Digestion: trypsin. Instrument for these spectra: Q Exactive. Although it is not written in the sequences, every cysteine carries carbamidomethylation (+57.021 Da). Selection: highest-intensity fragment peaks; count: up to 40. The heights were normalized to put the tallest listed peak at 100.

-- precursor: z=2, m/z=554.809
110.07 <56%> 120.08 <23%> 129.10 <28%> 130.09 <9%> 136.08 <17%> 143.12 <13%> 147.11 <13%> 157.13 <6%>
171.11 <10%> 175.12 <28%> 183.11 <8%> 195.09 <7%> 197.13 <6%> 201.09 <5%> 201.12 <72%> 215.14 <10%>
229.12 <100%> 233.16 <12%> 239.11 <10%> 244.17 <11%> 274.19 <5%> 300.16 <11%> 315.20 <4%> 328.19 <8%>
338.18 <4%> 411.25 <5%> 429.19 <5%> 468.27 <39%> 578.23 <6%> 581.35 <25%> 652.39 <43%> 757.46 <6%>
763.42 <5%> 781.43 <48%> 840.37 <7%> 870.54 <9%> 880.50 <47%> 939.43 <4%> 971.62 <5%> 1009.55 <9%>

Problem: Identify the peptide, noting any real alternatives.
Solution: VEVEAIGHVR
Conf.: 99%

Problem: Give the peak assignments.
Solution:
110.07	imm H
143.12	int. IG-CO
171.11	int. IG
175.12	y1
195.09	int. GH
201.09	int. EA
201.12	a2
229.12	b2
274.19	y2
300.16	int. VEA
328.19	b3
411.25	y3
468.27	y4
581.35	y5
652.39	y6
763.42	y7-H2O
781.43	y7
880.50	y8
1009.55	y9

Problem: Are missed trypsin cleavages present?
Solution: None were missed.